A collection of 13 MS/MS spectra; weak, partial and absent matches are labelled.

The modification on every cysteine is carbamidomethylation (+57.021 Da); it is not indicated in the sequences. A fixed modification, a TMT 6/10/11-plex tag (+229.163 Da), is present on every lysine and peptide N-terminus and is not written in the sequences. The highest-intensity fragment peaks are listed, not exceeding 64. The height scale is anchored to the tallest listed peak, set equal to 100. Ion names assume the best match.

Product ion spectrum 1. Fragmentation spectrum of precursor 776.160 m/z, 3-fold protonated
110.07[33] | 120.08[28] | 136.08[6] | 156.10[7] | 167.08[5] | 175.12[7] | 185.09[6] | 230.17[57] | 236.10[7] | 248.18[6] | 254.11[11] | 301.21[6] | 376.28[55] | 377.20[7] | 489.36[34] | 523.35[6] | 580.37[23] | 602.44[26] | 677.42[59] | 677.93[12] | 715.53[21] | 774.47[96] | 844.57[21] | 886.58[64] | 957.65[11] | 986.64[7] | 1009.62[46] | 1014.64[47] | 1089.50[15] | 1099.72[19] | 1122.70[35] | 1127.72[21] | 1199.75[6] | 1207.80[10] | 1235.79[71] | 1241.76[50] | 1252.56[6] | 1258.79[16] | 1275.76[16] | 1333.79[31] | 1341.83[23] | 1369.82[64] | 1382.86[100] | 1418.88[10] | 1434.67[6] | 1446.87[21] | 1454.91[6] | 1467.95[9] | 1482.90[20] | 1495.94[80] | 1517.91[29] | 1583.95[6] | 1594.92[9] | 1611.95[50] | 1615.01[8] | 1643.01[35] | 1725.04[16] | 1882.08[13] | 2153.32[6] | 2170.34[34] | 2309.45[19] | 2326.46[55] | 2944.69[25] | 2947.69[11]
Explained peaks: {"tag ion": 230.17, "b1": 301.21, "y1": 376.28, "y2": 489.36, "y3": 602.44, "y4": 715.53, "y5": 844.57, "b4": 886.58, "y6": 957.65, "a5": 986.64, "b5": 1014.64, "a6": 1099.72, "b6": 1127.72, "y8": 1199.75, "b7": 1241.76, "a8": 1341.83, "b8": 1369.82, "a9": 1454.91, "b9": 1482.90, "a10": 1583.95, "b10-NH3": 1594.92, "b10": 1611.95, "b11": 1725.04, "parent": 2326.46}
Sequences that fit: {"ALKDQINQLELLLK": "secure, 99%"}

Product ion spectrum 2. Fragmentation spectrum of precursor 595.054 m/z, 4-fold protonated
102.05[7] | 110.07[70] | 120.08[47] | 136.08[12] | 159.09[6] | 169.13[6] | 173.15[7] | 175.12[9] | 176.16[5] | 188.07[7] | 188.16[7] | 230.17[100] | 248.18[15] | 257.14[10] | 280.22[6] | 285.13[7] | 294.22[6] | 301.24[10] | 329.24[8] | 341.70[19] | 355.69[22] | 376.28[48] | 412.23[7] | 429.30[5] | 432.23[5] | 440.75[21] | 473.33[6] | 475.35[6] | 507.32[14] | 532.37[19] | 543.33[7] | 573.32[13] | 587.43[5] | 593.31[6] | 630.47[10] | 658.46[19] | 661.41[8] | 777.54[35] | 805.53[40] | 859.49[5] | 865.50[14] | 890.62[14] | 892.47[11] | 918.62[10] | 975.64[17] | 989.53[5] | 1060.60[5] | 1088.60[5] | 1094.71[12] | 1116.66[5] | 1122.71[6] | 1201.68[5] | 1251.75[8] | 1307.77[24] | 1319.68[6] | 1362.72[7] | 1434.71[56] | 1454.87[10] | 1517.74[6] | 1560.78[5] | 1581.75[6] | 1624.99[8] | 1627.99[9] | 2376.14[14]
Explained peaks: {"immonium E": 102.05, "immonium F": 120.08, "immonium Y": 136.08, "tag ion": 230.17, "y1": 376.28, "y2": 507.32, "b3": 543.33, "b9": 1319.68, "b10": 1434.71, "b11-CH4SO": 1517.74, "b11": 1581.75}
Sequences that fit: {"LAEQAERYEDM(ox)AAFMK": "probable, 90%"}

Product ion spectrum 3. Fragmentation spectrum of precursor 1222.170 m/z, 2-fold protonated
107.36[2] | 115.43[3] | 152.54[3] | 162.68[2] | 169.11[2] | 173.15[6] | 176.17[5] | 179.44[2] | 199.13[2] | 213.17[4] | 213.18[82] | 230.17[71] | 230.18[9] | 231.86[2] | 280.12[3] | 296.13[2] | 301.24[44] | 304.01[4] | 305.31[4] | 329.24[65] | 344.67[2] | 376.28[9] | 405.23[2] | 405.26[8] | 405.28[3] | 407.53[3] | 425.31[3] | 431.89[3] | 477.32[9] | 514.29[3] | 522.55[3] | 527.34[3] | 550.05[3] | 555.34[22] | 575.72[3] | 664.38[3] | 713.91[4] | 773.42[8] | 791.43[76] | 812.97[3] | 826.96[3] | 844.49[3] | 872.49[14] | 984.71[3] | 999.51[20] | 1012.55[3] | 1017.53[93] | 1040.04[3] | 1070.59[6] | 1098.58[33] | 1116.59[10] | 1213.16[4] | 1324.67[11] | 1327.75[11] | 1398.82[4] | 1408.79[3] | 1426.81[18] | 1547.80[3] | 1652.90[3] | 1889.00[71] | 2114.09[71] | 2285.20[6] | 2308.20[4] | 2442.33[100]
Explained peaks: {"tag ion": 230.17, "a1": 301.24, "b1": 329.24, "y1": 376.28, "y2": 477.32, "a3": 527.34, "b3": 555.34, "b8++": 664.38, "b9++": 713.91, "y5-H2O": 773.42, "y5": 791.43, "b11++": 826.96, "internal PGCTKV": 872.49, "y7-H2O": 999.51, "y7": 1017.53, "y8-H2O": 1098.58, "y8": 1116.59, "parent-H2O++": 1213.16, "b8": 1327.75, "a9": 1398.82, "b9": 1426.81, "b11": 1652.90, "y13": 1889.00}
Sequences that fit: {"VPEPGCTKVPEPGCTK": "probable, 90%"}

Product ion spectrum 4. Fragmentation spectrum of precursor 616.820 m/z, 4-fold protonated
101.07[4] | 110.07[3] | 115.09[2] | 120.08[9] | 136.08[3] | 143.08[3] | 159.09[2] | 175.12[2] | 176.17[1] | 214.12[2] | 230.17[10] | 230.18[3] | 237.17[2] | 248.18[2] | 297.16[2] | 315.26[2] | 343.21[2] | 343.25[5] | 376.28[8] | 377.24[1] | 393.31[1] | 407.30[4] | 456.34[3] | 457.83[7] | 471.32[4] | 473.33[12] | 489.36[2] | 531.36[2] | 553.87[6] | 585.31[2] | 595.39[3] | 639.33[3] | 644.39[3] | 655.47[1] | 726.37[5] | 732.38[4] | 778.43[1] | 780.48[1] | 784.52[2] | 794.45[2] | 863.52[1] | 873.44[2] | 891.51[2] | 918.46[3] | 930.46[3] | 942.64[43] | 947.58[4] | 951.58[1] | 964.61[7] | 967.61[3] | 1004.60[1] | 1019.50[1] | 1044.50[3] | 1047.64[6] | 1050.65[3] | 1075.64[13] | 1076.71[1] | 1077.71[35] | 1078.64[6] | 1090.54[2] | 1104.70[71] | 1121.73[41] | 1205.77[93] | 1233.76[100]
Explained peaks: {"immonium F": 120.08, "tag ion": 230.17, "y2++": 237.17, "y1": 376.28, "b1": 377.24, "y2": 473.33, "b3": 639.33, "y4": 644.39, "b4": 726.37, "b5": 873.44, "b6": 930.46, "b7": 1044.50}
Sequences that fit: {"FFDSFGNLSSASAIM(ox)GNPK": "probable, 90%"}

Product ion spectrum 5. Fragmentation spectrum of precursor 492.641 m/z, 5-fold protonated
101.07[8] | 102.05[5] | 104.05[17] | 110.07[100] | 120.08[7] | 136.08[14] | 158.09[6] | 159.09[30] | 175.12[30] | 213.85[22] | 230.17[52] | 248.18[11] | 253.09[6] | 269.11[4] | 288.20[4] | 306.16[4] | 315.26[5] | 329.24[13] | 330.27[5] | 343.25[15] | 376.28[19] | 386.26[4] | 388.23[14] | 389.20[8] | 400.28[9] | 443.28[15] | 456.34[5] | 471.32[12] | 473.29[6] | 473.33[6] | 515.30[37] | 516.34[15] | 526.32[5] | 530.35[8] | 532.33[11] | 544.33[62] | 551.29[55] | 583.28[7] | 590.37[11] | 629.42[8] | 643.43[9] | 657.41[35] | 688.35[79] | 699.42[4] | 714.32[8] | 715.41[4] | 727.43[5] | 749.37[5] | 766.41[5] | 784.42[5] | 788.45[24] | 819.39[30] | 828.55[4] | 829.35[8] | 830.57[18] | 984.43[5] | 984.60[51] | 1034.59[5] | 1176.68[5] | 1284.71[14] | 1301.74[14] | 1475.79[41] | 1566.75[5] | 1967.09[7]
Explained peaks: {"immonium Q": 101.07, "immonium M": 104.05, "immonium H": 110.07, "y1-NH3": 158.09, "immonium W": 159.09, "y1": 175.12, "tag ion": 230.17, "y2": 306.16, "a1": 315.26, "b1": 343.25, "b2": 400.28, "b3": 515.30, "y6-CH4SO": 714.32, "y7-CH4SO": 829.35, "b7-NH3": 1284.71, "y11-CH4SO": 1566.75}
Sequences that fit: {"IGDQWDKQHDM(ox)GHMMR": "uncertain, 55%", "IGDQWDKQHDMGHM(ox)MR": "outside chance, 30%", "none of these": "outside chance, 15%"}
The doubt is over which residue is modified.

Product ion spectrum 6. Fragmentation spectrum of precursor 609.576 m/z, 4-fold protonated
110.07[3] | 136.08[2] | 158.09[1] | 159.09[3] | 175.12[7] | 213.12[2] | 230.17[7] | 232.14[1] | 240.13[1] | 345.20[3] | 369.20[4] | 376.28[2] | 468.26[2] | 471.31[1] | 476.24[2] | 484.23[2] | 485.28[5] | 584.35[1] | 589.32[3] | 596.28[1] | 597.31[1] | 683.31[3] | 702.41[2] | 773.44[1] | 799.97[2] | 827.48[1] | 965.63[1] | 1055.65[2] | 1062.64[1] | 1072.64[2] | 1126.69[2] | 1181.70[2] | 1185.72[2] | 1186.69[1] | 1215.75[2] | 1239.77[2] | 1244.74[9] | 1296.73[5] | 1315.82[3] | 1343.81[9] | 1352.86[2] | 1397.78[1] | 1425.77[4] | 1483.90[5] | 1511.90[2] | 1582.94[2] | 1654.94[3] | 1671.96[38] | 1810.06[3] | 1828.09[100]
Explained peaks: {"immonium H": 110.07, "y1-NH3": 158.09, "immonium W": 159.09, "y1": 175.12, "tag ion": 230.17, "y2": 232.14, "y3": 369.20, "y4": 484.23, "y5": 597.31, "b4": 965.63, "b6": 1181.70, "b7": 1296.73, "a8": 1397.78, "b8": 1425.77}
Sequences that fit: {"QKLHTDDELNWLDHGR": "probable, 90%"}

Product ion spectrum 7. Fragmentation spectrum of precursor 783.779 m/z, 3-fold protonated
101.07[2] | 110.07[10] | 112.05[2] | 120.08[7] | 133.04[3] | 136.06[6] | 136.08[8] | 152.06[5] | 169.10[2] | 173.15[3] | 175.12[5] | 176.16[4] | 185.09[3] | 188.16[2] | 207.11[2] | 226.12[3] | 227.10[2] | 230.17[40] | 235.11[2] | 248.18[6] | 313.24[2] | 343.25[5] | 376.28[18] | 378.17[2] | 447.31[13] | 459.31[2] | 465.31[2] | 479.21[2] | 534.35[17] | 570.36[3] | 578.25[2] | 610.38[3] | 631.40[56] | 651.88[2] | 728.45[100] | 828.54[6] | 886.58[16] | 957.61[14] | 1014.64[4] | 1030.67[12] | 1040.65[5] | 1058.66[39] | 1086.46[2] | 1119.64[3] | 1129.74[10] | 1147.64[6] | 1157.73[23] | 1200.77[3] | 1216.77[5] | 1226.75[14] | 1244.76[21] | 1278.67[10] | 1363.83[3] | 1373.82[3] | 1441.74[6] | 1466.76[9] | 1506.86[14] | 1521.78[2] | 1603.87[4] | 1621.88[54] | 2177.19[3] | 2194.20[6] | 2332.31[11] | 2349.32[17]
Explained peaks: {"immonium F": 120.08, "internal PS": 185.09, "internal SF-CO": 207.11, "tag ion": 230.17, "internal SF": 235.11, "b1": 343.25, "y1": 376.28, "y2": 447.31, "y3": 534.35, "b7-H2O++": 570.36, "y4": 631.40, "y5": 728.45, "b4": 886.58, "b5": 957.61, "a6": 1030.67, "b6-H2O": 1040.65, "b6": 1058.66, "a7": 1129.74, "b7": 1157.73, "a8": 1216.77, "b8-H2O": 1226.75, "b8": 1244.76, "b9-H2O": 1373.82, "b10": 1506.86, "b11-H2O": 1603.87, "b11": 1621.88, "parent": 2349.32}
Sequences that fit: {"LKGEATVSFDDPPSAK": "secure, 99%"}

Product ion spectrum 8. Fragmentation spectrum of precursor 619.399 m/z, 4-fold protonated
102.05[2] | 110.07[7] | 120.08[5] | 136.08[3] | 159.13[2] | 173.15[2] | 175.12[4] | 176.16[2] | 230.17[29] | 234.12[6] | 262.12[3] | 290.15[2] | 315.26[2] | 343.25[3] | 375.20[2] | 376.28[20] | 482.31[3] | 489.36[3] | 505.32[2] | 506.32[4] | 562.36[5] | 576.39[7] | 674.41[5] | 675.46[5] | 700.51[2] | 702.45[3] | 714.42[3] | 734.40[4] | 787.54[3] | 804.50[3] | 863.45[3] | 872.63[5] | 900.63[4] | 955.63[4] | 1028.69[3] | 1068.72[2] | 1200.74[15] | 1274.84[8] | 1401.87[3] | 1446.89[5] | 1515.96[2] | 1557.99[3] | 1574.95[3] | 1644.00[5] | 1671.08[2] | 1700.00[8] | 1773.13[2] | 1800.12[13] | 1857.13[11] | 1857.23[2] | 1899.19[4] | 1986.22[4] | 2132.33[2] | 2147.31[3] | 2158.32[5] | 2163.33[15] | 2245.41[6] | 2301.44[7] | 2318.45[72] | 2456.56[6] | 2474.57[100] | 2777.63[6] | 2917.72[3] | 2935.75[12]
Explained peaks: {"immonium E": 102.05, "tag ion": 230.17, "a1": 315.26, "b1": 343.25, "y1": 376.28, "y2": 489.36, "y3": 576.39, "y4": 675.46, "b2": 700.51, "b3": 787.54, "y5": 804.50, "a4": 872.63, "b4": 900.63, "b5": 1028.69, "b7": 1200.74, "y7": 1274.84, "y9": 1446.89, "b8": 1557.99, "y10": 1574.95, "b9": 1671.08, "b10": 1800.12, "b11": 1899.19, "b12": 1986.22, "y13": 2132.33, "parent": 2474.57}
Sequences that fit: {"LKSLQGDKLEVSLK": "secure, 99%"}

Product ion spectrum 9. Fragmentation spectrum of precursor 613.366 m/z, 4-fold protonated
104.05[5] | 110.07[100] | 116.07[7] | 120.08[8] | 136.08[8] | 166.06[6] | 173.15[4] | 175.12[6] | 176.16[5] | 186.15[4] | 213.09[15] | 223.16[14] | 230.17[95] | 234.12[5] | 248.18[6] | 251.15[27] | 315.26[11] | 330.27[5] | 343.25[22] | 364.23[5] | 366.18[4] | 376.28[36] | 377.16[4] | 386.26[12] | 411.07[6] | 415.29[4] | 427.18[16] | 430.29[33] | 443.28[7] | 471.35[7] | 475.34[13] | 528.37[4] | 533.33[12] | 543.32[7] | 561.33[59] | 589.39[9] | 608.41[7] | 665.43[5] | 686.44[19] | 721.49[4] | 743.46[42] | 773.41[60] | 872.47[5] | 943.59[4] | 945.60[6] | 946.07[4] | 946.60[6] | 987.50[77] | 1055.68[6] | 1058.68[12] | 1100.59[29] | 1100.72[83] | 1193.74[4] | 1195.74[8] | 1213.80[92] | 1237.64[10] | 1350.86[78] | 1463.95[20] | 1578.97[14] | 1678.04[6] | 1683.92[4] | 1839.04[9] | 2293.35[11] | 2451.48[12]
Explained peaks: {"immonium M": 104.05, "immonium H": 110.07, "internal PD": 213.09, "internal LH-CO": 223.16, "tag ion": 230.17, "internal LH": 251.15, "a1": 315.26, "b1": 343.25, "internal LHL": 364.23, "internal DLH": 366.18, "y1": 376.28, "internal KG": 415.29, "internal PDVD": 427.18, "b2": 430.29, "internal LK": 471.35, "y2": 475.34, "internal LKG": 528.37, "a3": 533.33, "b3-H2O": 543.32, "b3": 561.33, "y3": 589.39, "internal HLK": 608.41, "internal HLKG": 665.43, "y4": 686.44, "internal LHLK": 721.49, "y5": 743.46, "b5": 773.41, "b6": 872.47, "b7": 987.50, "b8": 1100.59, "y6": 1100.72, "y7": 1213.80, "b9": 1237.64, "y8": 1350.86, "y9": 1463.95, "y10": 1578.97, "y11": 1678.04}
Sequences that fit: {"ISMPDVDLHLKGPNVK": "secure, 99%"}

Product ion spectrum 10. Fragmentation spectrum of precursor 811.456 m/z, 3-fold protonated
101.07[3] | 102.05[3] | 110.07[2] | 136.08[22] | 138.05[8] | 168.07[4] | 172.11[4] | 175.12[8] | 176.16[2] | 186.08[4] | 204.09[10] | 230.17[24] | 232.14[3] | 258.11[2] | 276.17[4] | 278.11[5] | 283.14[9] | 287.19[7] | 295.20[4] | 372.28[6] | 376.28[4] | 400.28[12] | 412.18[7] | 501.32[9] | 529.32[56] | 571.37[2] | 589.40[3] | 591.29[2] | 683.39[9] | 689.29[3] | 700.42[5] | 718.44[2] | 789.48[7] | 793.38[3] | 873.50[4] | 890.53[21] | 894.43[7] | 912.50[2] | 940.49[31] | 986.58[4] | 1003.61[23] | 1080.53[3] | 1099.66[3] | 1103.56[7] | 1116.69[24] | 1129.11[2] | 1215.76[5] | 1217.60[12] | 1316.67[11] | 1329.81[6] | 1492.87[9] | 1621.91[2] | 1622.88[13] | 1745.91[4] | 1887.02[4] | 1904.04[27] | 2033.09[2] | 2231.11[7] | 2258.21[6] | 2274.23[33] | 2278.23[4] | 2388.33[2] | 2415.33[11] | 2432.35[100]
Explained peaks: {"immonium Q": 101.07, "immonium E": 102.05, "immonium Y": 136.08, "y1": 175.12, "tag ion": 230.17, "y2": 232.14, "internal QE": 258.11, "internal YN": 278.11, "internal PGQ": 283.14, "b1": 287.19, "y3++": 295.20, "a2": 372.28, "b2": 400.28, "internal EPGQ": 412.18, "a3": 501.32, "b3": 529.32, "y3": 589.40, "b5": 683.39, "internal PGQEYN": 689.29, "y4": 718.44, "y5": 789.48, "y6-NH3": 873.50, "y6": 890.53, "a7": 912.50, "b7": 940.49, "y7-NH3": 986.58, "y7": 1003.61, "y8-NH3": 1099.66, "b8": 1103.56, "y8": 1116.69, "y9": 1215.76, "b9": 1217.60, "b10": 1316.67, "y10": 1329.81, "y11": 1492.87, "y12": 1621.91, "y15-NH3": 1887.02, "y15": 1904.04, "y16": 2033.09, "parent": 2432.35}
Sequences that fit: {"GLEPGQEYNVLLTAEKGR": "secure, 99%"}

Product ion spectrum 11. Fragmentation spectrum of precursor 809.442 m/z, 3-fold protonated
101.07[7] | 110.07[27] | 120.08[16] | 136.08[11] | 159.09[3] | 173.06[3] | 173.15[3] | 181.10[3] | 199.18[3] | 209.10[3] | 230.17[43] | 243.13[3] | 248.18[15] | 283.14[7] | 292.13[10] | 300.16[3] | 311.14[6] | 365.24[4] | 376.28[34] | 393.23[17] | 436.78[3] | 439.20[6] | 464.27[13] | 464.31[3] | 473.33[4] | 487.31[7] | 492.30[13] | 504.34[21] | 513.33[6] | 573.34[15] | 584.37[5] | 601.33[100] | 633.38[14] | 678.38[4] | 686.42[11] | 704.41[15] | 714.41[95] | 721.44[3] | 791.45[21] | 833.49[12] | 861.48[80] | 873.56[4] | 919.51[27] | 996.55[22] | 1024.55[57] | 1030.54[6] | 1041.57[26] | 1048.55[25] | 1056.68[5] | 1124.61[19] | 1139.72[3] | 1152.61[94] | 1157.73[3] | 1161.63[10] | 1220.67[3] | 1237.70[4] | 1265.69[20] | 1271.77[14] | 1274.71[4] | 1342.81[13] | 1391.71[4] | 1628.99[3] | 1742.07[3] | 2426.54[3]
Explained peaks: {"immonium Q": 101.07, "immonium H": 110.07, "immonium F": 120.08, "immonium Y": 136.08, "tag ion": 230.17, "internal IE": 243.13, "internal FY-CO": 283.14, "internal YQ": 292.13, "internal IEG": 300.16, "internal FY": 311.14, "y1": 376.28, "internal FYQ": 439.20, "b2": 464.27, "y2-NH3": 487.31, "y2": 504.34, "a3": 573.34, "b3": 601.33, "y3": 633.38, "a4": 686.42, "y4": 704.41, "b4": 714.41, "y5": 791.45, "a5": 833.49, "b5": 861.48, "y7": 919.51, "a6": 996.55, "b6": 1024.55, "y8-H2O": 1030.54, "y8": 1048.55, "a7": 1124.61, "b7": 1152.61, "y9": 1161.63, "a8": 1237.70, "b8": 1265.69, "y10": 1274.71}
Sequences that fit: {"SFHIFYQLIEGASAEQK": "secure, 99%"}

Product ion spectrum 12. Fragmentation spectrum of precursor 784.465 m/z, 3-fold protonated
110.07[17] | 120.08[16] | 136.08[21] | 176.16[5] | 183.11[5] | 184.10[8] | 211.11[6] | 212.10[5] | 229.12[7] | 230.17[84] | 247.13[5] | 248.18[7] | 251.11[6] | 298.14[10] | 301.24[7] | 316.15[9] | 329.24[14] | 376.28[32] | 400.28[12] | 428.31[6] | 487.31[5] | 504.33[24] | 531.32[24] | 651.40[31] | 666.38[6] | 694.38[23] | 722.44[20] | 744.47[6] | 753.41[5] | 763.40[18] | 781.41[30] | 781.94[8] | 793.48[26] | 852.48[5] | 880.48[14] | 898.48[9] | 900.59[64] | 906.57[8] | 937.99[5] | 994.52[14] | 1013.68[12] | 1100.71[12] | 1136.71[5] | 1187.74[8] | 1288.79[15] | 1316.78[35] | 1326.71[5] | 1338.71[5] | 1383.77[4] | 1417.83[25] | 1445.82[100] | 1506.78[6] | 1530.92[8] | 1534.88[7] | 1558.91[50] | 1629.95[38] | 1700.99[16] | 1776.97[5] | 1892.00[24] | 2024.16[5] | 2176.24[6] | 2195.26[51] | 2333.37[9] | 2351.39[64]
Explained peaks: {"immonium F": 120.08, "internal DL": 229.12, "tag ion": 230.17, "internal DLS-H2O": 298.14, "a1": 301.24, "internal DLS": 316.15, "b1": 329.24, "y1": 376.28, "b2": 428.31, "y2-NH3": 487.31, "y2": 504.33, "y3": 651.40, "y4": 722.44, "y5": 793.48, "b4": 900.59, "y6": 906.57, "b5": 1013.68, "b6": 1100.71, "b7": 1187.74, "a8": 1288.79, "b8": 1316.78, "y10": 1338.71, "a9": 1417.83, "b9": 1445.82, "a10": 1530.92, "b10": 1558.91, "b11": 1629.95, "b12": 1700.99, "parent": 2351.39}
Sequences that fit: {"VVKDLSSEELAAFQK": "secure, 99%"}

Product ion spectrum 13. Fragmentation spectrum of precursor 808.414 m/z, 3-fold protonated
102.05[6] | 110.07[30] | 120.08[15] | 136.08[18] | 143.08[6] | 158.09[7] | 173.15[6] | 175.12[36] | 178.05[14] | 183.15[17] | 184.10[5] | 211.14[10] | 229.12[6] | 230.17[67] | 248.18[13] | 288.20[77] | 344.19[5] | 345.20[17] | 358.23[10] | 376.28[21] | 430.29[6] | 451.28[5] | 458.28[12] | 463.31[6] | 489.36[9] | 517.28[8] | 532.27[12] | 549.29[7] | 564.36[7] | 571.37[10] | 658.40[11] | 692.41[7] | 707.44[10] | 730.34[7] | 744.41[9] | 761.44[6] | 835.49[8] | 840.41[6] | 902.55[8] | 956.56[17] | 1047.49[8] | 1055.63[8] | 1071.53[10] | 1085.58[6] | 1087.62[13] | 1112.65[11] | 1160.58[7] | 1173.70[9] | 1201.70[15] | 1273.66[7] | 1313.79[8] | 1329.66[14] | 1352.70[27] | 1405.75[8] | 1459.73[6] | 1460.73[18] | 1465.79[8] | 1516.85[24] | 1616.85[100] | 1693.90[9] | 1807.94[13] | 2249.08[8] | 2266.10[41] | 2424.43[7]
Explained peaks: {"immonium E": 102.05, "immonium F": 120.08, "immonium Y": 136.08, "y1-NH3": 158.09, "y1": 175.12, "tag ion": 230.17, "b1": 358.23, "y5": 730.34, "y8": 1071.53, "b7": 1352.70, "b8": 1465.79, "b10": 1693.90, "b11": 1807.94}
Sequences that fit: {"QQCFSKDIVENYFMR": "probable, 90%"}

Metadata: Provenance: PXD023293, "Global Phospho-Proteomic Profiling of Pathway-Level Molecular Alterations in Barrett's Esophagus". Sample origin: Homo sapiens. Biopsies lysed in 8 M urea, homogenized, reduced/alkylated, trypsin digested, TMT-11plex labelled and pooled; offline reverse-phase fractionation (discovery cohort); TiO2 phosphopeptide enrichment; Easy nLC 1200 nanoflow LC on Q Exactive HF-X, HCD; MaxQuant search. enzyme=trypsin. Note that the instrument was Q Exactive HF-X. Note that fragments of known charge are reported as if singly charged.